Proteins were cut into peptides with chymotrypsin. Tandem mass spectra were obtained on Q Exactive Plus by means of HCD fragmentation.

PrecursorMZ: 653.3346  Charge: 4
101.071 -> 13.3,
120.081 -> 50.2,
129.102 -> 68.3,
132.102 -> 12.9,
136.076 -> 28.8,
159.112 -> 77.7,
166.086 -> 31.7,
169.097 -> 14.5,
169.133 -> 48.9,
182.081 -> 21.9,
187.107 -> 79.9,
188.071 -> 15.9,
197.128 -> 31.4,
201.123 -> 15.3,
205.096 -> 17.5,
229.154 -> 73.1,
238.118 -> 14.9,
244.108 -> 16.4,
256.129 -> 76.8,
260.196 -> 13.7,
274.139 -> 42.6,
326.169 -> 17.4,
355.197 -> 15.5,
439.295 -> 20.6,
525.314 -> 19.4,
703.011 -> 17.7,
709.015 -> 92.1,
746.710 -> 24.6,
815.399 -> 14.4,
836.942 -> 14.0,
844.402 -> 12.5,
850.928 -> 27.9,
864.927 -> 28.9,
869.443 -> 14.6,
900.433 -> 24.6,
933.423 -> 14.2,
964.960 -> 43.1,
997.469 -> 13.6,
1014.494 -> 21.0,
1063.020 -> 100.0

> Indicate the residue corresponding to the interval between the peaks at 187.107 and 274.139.
It works out to 87.032, which fits serine (S) (residue mass 87.032).

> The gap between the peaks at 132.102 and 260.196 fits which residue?
The residue matching the gap of 128.094 is lysine (K), residue mass 128.095.

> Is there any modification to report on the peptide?
Modifications to report: none.

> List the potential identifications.
VSSVLPVELARDMQTDTQDHQKL (confidence 0.99)

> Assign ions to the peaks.
| m/z | ion |
|---|---|
| 1063.020 | y(18)++ |
| 709.015 | y(18)+++ |
| 187.107 | b(2) |
| 159.112 | a(2) |
| 256.129 | b(3)-H2O |
| 169.133 | int. PV-CO |
| 964.960 | y(16)++ |
| 274.139 | b(3) |
| 197.128 | int. PV |
| 900.433 | y(15)++ |
| 746.710 | y(19)+++ |
| 1014.494 | y(17)++ |
| 525.314 | y(4) |
| 326.169 | int. PVE |
| 355.197 | b(4)-H2O |
| 869.443 | y(7) |
| 169.097 | b(2)-H2O |
| 260.196 | y(2) |
| 101.071 | immonium Q |
| 132.102 | y(1) |

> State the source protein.
NCK-interacting protein with SH3 domain (NCKIPSD, Q9NZQ3), residues 479 to 501.